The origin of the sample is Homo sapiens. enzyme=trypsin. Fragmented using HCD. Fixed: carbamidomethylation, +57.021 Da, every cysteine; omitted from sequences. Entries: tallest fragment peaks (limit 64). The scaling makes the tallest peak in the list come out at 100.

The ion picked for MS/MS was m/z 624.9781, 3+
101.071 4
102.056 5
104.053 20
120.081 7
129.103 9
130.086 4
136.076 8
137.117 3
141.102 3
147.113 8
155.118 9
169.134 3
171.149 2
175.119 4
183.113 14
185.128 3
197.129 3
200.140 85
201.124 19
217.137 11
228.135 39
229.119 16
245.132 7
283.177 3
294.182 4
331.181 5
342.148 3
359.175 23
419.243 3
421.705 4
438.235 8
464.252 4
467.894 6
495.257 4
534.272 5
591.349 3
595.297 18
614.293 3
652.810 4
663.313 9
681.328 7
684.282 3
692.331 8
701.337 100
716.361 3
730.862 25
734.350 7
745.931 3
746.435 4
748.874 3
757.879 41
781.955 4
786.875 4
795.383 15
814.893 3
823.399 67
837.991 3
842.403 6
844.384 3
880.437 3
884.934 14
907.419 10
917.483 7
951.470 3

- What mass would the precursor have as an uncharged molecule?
  1871.912 Da, which is the difference m/z − 1.00728 multiplied by 3.

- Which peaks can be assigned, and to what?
  147.11 → y1
294.18 → y2
438.24 → y4
907.42 → y8
595.30 → y11++
652.81 → y12++
701.34 → y13++
757.88 → y14++
823.40 → y15++
228.14 → b2
359.18 → b3
129.10 → y1-H2O
130.09 → y1-NH3
692.33 → y13-H2O++
748.87 → y14-H2O++
814.89 → y15-NH3++
342.15 → b3-NH3
200.14 → a2
331.18 → a3
217.14 → int(LM-CO)
245.13 → int(LM)
283.18 → int(GPK)
495.26 → int(PDGPK)
101.07 → imm Q
102.06 → imm E
104.05 → imm M
120.08 → imm F

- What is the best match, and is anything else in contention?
    NLMLPDGPKPQEDGSFK, 0.98